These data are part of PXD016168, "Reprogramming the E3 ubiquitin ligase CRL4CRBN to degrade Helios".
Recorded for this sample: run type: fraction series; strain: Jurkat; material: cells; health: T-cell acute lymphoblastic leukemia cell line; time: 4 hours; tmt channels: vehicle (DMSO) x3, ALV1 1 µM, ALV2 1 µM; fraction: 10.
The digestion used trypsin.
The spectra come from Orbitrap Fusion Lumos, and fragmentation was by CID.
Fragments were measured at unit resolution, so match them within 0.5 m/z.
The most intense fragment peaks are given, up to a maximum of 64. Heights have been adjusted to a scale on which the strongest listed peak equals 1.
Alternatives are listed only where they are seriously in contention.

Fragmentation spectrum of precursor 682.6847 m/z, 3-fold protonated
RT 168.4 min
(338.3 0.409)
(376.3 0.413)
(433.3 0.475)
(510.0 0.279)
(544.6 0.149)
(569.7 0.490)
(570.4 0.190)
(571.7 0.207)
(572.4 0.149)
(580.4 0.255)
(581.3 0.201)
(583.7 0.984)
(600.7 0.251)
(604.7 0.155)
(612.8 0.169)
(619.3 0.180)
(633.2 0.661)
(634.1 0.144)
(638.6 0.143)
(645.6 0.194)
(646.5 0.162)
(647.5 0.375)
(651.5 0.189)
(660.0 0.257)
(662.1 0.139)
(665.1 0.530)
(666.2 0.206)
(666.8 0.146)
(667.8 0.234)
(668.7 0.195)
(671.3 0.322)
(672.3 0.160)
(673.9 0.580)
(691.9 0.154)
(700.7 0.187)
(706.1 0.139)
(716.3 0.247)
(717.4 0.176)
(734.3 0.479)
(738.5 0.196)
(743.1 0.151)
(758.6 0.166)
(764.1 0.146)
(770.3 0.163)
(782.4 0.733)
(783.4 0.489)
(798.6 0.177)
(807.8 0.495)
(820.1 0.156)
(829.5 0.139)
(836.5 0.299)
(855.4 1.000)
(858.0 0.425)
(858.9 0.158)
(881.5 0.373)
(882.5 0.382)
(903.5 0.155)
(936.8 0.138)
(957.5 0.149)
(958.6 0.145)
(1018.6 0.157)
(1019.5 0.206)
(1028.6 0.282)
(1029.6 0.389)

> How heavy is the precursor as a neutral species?
Neutral mass = 3 × (m/z − 1.00728) = 2045.032 Da.

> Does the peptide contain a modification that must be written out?
Yes. Reportable: a TMT 6/10/11-plex tag on the N-terminus.

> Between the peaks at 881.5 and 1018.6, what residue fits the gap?
The gap comes to 137.1. The residue that fits is histidine (H), residue mass 137.1.

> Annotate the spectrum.
- y2 +YR, 338.3
- y4 +LE, 580.4
- y6 +SD, 782.4
- y7 +V, 881.5
- y8 +H, 1018.6
- y8²⁺, 510.0
- b4, 829.5
- b5 +Q, 957.5
- b6 +A, 1028.6
- b7²⁺ +H, 583.7
- b8²⁺ +V, 633.2
- b10²⁺ +SD, 734.3
- b12²⁺ +LE, 855.4

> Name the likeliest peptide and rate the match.
1. [+229.1629]-WNWLQAHVSDLEYR: 99%

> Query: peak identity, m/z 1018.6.
m/z 1018.6 is y8: the last 8 residues (HVSDLEYR), charge 1+.

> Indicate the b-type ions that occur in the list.
b4, b5, b6, b7, b8, b10 and b12.